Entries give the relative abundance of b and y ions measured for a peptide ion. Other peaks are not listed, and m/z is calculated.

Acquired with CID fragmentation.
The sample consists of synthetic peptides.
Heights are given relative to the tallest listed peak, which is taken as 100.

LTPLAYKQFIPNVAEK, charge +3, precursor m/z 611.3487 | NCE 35
215.14 6 b2
329.18 6 y6^2+
446.26 3 y4
458.27 6 b8^2+
523.29 3 y9^2+
531.80 9 b9^2+
588.34 58 b10^2+
657.36 55 y6
659.38 9 b6
668.87 6 y11^2+
704.39 6 y12^2+
770.44 3 y7
809.45 100 y14^2+

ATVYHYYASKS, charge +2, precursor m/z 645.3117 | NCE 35
234.14 5 y2
272.16 8 b3
321.18 8 y3
359.67 16 y6^2+
368.18 3 b6^2+
392.21 16 y4
428.20 11 y7^2+
435.22 11 b4
509.74 34 y8^2+
555.28 34 y5
559.27 100 y9^2+
572.28 32 b5
592.79 50 b10^2+
609.79 37 y10^2+
718.34 42 y6
735.35 16 b6
855.40 53 y7
898.41 32 b7
969.45 58 b8
1018.46 29 y8
1056.48 76 b9
1117.53 5 y9

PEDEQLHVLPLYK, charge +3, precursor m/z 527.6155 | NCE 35
227.10 13 b2
310.18 12 y2
317.20 3 y5^2+
342.13 14 b3
423.26 2 y3
425.19 54 b7^2+
435.27 25 y7^2+
471.17 11 b4
474.72 31 b8^2+
491.81 8 y8^2+
520.31 32 y4
531.27 7 b9^2+
555.84 8 y9^2+
579.79 23 b10^2+
599.23 10 b5
620.36 21 y10^2+
633.40 36 y5
636.34 23 b11^2+
677.87 89 y11^2+
712.31 14 b6
717.87 9 b12^2+
732.47 45 y6
742.39 100 y12^2+
849.37 5 b7
869.52 15 y7
948.44 4 b8
982.61 2 y8
1061.53 14 b9
1271.66 4 b11

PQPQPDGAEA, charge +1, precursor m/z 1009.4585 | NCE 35
451.23 6 b4
548.28 1 b5
559.24 31 y6
663.31 8 b6
687.29 1 y7
720.33 4 b7
784.35 100 y8
791.37 7 b8
912.41 1 y9
920.41 12 b9

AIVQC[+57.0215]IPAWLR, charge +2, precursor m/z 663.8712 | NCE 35
284.20 4 b3
288.20 9 y2
321.69 1 y5^2+
412.26 5 b4
458.25 3 y7^2+
474.28 7 y3
522.28 27 y8^2+
545.32 4 y4
572.29 67 b5
628.35 2 y10^2+
642.37 100 y5
685.37 23 b6
755.46 25 y6
782.42 2 b7
853.46 4 b8
915.49 48 y7
1039.54 7 b9
1043.55 19 y8
1142.61 5 y9
1152.62 3 b10

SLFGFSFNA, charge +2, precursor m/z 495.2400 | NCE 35
204.10 2 y2
348.19 2 b3
405.21 100 b4
438.20 36 y4
552.28 30 b5
642.29 6 y6
789.36 4 y7

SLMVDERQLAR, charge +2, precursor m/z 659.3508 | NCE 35
201.12 3 b2
246.16 4 y2
322.20 22 y5^2+
332.16 6 b3
359.24 4 y3
386.72 100 y6^2+
431.23 2 b4
444.24 5 y7^2+
487.30 13 y4
493.77 6 y8^2+
546.26 2 b5
559.29 8 y9^2+
615.83 3 y10^2+
643.40 11 y5
772.44 6 y6
831.40 5 b7
887.47 4 y7
959.46 3 b8
1072.55 5 b9
1143.58 25 b10

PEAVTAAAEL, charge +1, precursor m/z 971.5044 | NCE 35
298.14 7 b3
397.21 11 b4
498.26 8 b5
569.29 17 b6
575.30 7 y6
640.33 34 b7
674.37 2 y7
711.37 41 b8
745.41 2 y8
840.41 100 b9

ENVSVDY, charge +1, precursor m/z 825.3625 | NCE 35
244.09 6 b2
297.11 20 y2
343.16 14 b3
396.18 3 y3
430.19 15 b4
483.21 33 y4
529.26 58 b5
582.28 16 y5
644.29 100 b6
696.32 7 y6

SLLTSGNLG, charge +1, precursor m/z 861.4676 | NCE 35
360.19 1 y4
415.26 1 b4
447.22 8 y5
502.29 1 b5
548.27 16 y6
559.31 3 b6
661.35 13 y7
673.35 13 b7
774.44 2 y8
786.44 100 b8